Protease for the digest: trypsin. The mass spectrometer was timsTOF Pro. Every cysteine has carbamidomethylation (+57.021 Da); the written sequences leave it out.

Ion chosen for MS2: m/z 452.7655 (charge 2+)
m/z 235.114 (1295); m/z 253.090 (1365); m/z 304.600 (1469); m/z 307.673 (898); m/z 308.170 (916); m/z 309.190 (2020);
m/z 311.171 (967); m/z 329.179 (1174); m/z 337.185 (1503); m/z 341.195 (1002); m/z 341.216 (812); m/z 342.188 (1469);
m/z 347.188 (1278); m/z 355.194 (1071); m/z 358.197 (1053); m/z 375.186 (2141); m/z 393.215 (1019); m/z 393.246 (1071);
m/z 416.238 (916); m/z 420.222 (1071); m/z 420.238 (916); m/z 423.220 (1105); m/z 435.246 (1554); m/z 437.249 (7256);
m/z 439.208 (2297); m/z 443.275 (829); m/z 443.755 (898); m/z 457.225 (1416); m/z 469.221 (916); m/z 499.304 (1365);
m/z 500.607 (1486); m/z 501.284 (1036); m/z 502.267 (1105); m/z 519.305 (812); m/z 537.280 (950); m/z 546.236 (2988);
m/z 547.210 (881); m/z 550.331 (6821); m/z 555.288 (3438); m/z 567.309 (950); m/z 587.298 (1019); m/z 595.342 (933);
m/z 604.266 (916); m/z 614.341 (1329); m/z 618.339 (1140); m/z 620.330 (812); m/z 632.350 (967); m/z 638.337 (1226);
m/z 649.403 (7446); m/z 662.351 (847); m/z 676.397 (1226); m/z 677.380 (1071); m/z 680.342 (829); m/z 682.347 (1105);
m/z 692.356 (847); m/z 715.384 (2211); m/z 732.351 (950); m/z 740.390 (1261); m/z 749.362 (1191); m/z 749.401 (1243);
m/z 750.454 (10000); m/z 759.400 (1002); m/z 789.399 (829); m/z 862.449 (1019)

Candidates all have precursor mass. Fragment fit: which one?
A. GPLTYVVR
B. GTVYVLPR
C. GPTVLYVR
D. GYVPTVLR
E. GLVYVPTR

The answer is C, GPTVLYVR. The counts of b and y ions that match are 1 for A, 0 for B, 5 for C, 0 for D and 0 for E.

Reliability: 99%
Peak assignments: {"b_4-H2O": 337.185, "b_4": 355.194, "y_3-NH3": 420.222, "y_3": 437.249, "precursor-H2O(2+)": 443.755, "y_4": 550.331, "y_5": 649.403, "y_6": 750.454}